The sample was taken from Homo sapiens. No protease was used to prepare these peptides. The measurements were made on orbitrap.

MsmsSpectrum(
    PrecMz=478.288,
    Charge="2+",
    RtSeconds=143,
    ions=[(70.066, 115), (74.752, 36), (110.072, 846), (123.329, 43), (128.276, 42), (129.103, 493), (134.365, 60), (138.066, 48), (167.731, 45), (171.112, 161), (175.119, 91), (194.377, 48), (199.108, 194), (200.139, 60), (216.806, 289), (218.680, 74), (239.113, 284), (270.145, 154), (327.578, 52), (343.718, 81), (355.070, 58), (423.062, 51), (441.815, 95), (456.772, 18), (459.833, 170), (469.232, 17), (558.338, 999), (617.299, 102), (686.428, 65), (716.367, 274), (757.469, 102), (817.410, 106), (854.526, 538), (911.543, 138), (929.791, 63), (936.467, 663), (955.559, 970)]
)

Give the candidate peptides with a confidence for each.
1) TPAKPTKGR | 98%

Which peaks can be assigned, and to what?
175.119 y1, 558.338 y5, 686.428 y6, 343.718 y6(2+), 757.469 y7, 854.526 y8, 199.108 b2, 270.145 b3, 171.112 a2, 70.066 P immonium